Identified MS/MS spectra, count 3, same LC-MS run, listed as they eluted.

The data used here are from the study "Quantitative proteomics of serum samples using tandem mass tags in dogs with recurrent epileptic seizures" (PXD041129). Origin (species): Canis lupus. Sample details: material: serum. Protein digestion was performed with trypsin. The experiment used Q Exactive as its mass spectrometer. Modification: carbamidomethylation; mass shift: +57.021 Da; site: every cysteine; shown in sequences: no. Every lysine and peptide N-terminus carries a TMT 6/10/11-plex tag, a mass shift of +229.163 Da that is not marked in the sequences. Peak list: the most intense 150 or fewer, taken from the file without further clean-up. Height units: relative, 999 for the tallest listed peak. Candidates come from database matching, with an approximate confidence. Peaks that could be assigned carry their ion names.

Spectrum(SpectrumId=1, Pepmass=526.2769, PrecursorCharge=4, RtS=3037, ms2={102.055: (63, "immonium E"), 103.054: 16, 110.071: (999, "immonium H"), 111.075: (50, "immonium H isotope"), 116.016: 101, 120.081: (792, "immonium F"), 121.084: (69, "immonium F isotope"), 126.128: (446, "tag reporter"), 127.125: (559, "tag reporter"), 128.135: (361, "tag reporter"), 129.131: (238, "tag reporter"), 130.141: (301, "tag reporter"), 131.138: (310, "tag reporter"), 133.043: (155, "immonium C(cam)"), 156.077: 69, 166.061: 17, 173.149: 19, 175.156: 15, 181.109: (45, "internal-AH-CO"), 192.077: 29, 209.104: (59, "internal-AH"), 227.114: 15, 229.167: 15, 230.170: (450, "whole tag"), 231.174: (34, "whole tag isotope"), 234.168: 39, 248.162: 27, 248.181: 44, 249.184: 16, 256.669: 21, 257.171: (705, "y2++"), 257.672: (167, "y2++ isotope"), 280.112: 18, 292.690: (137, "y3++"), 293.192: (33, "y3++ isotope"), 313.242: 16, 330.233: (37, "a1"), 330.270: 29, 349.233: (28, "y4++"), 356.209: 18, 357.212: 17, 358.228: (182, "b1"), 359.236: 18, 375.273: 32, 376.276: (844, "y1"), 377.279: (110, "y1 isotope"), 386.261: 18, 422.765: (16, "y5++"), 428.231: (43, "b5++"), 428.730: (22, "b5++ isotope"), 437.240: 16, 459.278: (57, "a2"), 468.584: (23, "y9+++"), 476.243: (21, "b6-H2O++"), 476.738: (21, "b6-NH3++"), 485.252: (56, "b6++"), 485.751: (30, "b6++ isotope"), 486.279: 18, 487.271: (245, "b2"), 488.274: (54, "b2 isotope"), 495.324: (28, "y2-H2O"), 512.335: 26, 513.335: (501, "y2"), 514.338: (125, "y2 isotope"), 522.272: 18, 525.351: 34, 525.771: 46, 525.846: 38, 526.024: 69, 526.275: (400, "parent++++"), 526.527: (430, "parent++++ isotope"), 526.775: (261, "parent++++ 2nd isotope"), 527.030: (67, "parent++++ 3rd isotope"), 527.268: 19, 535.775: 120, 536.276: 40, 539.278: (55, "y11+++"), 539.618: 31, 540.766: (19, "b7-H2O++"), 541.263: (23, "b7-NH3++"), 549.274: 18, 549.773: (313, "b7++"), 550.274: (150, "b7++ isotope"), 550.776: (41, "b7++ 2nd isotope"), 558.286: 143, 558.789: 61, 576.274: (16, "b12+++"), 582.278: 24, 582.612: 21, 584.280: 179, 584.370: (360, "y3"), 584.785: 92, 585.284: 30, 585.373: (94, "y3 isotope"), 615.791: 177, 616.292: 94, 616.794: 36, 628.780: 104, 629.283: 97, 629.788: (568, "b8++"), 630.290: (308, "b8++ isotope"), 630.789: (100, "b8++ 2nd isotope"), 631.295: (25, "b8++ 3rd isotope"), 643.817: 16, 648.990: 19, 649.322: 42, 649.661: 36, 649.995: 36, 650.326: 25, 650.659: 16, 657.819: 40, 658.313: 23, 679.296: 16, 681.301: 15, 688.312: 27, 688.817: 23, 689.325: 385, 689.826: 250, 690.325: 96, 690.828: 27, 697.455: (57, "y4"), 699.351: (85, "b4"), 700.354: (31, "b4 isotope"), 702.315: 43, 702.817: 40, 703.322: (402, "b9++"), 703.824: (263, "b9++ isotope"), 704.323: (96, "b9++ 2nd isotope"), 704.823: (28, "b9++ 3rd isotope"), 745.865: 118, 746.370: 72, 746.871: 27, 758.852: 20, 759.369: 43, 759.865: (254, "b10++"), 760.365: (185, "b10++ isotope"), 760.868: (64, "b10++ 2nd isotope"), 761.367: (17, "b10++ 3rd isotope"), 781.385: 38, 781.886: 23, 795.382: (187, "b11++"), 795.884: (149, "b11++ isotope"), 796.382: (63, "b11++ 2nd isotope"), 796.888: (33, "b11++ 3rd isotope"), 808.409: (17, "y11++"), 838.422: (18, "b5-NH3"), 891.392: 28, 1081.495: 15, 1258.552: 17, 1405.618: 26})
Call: QEPDRNECFLAHK
Chance of being right: 99%
Mods: only the fixed ones
Monoisotopic mass: 2101.0781 Da
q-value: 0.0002
Protein match: Albumin (ALB, P49822)
Residues whose order the peaks leave open: P3-D4

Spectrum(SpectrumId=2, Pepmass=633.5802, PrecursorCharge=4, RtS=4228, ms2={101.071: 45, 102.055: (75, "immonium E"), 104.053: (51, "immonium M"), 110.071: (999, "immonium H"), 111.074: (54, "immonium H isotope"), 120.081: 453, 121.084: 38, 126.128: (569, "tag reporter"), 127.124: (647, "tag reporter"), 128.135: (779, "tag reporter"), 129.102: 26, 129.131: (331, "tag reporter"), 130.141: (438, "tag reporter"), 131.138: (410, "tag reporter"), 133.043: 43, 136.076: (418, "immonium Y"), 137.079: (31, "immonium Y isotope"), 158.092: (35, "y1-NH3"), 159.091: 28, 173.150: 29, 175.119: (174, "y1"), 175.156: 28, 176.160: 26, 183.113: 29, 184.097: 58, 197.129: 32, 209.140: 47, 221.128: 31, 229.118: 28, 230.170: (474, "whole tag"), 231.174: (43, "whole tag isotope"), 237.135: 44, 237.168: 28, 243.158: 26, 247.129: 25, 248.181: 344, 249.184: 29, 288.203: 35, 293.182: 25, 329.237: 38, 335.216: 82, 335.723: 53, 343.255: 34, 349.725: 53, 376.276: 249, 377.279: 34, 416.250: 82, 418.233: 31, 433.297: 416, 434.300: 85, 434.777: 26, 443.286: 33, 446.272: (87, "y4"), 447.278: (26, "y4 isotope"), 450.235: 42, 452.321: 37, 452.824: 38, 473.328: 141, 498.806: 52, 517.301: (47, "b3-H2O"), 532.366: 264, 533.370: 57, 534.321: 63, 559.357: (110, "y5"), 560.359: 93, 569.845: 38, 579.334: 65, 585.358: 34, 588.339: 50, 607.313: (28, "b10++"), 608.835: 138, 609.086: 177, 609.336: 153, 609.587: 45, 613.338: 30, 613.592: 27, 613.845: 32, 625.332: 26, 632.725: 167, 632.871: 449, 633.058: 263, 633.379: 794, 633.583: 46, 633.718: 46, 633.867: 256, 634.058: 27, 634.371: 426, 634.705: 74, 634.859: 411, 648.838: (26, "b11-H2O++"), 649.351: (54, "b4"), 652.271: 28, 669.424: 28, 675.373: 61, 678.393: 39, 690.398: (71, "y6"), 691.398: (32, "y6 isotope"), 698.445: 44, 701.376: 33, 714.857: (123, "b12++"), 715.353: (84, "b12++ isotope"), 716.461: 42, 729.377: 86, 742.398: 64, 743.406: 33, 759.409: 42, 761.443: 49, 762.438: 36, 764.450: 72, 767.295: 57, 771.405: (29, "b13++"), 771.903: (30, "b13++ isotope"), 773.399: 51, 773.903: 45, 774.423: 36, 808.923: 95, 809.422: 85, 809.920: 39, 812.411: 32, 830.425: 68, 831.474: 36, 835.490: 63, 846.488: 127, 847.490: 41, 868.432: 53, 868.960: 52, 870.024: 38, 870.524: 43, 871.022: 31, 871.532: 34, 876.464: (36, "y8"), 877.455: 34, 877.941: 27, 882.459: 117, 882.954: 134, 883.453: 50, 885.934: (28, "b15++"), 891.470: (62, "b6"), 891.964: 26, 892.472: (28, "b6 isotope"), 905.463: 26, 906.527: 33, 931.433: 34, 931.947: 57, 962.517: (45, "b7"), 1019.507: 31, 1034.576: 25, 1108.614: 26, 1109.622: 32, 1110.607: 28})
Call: YAANIEAHGGTNINDAMLTAVR
Chance of being right: 99%
Mods: only the fixed ones
Monoisotopic mass: 2530.2801 Da
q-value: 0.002
Protein match: Inter-alpha-trypsin inhibitor heavy chain 4 (ITIH4, A0A8C0M760)
Residues whose order the peaks leave open: Y1-N4, I5-E6, H8-G10, T11-N12, T19-V21
Probably co-isolated: VYSYYNLDESCTR (3+), giving 579.334: b3, 652.271: y5, 742.398: b4, 767.295: y6, 905.463: b5, 1019.507: b6

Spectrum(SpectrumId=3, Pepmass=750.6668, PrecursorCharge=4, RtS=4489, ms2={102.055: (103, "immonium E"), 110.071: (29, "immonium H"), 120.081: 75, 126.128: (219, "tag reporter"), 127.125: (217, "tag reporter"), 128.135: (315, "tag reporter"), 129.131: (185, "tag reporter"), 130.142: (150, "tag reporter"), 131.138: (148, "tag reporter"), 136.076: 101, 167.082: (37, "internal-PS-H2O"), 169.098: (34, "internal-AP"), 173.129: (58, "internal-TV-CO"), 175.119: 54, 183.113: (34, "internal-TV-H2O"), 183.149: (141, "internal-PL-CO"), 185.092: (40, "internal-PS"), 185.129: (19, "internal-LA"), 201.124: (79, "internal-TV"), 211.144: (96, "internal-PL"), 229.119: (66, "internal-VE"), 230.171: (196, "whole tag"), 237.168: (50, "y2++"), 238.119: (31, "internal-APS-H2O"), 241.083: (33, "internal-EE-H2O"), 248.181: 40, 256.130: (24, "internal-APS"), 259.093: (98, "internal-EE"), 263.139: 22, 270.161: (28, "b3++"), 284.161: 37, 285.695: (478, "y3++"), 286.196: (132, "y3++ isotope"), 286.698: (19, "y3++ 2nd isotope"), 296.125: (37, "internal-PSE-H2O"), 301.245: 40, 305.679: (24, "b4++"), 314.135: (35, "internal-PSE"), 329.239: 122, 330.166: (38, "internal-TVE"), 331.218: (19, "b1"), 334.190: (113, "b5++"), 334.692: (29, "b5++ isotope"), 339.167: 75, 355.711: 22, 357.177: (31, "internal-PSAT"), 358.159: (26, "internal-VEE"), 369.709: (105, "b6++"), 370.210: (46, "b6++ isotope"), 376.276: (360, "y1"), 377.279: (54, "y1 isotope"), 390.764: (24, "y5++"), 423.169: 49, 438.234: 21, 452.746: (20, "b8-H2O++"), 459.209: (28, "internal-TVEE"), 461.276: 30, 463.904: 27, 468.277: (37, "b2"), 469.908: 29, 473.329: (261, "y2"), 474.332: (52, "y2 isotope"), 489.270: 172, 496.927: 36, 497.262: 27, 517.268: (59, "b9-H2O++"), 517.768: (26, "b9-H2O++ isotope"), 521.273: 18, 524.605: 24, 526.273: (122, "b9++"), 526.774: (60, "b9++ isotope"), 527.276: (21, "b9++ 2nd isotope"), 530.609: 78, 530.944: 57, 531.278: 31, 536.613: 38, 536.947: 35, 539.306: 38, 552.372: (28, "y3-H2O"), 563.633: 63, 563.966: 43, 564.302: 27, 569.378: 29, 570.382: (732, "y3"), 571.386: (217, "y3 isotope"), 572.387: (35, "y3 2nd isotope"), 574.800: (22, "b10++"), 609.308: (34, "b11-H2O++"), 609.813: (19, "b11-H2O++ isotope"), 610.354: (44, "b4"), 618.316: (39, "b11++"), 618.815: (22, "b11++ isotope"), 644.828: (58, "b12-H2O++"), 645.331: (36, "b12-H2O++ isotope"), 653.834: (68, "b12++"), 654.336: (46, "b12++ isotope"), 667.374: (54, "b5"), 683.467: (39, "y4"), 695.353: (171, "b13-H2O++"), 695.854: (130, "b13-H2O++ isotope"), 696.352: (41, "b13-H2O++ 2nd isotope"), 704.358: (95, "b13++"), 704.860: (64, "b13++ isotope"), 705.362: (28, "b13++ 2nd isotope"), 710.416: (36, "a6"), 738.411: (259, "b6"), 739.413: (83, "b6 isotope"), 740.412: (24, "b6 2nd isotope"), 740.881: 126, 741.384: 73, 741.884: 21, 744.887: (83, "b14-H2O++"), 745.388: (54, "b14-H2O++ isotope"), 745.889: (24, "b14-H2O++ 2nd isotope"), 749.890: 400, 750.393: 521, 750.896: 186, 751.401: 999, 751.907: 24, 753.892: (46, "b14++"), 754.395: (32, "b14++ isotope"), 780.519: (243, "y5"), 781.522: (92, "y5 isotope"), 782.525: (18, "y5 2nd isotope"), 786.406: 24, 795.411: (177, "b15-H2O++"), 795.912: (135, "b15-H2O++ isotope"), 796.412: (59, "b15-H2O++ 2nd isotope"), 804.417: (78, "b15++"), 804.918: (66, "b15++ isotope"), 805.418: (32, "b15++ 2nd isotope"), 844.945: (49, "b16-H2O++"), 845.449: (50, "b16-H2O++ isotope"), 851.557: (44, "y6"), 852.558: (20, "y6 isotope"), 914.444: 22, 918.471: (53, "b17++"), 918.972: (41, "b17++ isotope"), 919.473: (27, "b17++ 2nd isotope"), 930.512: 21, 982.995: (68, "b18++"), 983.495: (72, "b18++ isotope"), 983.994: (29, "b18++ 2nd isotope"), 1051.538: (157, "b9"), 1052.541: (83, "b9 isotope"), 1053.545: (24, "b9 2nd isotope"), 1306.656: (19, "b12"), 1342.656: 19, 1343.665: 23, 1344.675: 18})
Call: THAAGAPSEPSATVTVEELAAPLPPK
Chance of being right: 99%
Mods: only the fixed ones
Monoisotopic mass: 2998.6381 Da
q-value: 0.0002
Protein match: Alpha-1-B glycoprotein (A1BG, A0A8I3MIF9)
Residues whose order the peaks leave open: P7-E9, V16-E17, L19-A20